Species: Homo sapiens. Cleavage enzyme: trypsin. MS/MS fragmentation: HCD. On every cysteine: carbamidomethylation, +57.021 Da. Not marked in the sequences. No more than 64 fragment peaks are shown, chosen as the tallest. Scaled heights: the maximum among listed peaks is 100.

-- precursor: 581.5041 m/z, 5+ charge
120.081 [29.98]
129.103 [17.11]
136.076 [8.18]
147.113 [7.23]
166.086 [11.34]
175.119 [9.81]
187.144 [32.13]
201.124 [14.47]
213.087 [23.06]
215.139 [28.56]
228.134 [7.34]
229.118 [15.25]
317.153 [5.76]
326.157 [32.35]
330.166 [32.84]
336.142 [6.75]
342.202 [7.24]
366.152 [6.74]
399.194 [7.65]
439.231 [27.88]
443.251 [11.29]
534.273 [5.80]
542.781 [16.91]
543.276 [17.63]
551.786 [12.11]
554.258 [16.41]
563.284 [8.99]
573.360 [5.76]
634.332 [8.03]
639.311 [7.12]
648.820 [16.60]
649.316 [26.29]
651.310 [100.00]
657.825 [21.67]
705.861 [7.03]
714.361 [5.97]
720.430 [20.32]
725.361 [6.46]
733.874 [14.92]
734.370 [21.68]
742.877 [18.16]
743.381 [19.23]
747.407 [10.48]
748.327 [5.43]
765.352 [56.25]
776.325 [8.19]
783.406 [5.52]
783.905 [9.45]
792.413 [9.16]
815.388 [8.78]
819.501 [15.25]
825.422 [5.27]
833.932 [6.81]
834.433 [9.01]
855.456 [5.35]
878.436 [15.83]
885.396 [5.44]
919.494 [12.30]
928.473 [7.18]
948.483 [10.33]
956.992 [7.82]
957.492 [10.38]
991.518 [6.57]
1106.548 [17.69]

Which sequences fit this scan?
QHKHDLLTEPDLGVTIDLINPDTYR, 99%

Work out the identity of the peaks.
imm(Y) = 136.076; y1 = 175.119; int. LT-CO = 187.144; int. VT = 201.124; int. PD = 213.087; int. LT = 215.139; int. IN = 228.134; int. DL = 229.118; y5-H2O++ = 317.153; y5++ = 326.157; int. TID = 330.166; int. DLL = 342.202; y3 = 439.231; int. DLLT = 443.251; b9-H2O++ = 542.781; b9-NH3++ = 543.276; b9++ = 551.786; y4 = 554.258; b11-H2O++ = 648.820; b11-NH3++ = 649.316; y5 = 651.310; b11++ = 657.825; b12-NH3++ = 705.861; b12++ = 714.361; b13-H2O++ = 733.874; b13-NH3++ = 734.370; b13++ = 742.877; b13++ 13C = 743.381; y6-NH3 = 748.327; y6 = 765.352; b14-H2O++ = 783.406; b14-NH3++ = 783.905; b14++ = 792.413; b15-H2O++ = 833.932; b15-H2O++ 13C = 834.433; y7 = 878.436; b17-NH3++ = 948.483; b17++ = 956.992; b17++ 13C = 957.492; y8 = 991.518; y9 = 1106.548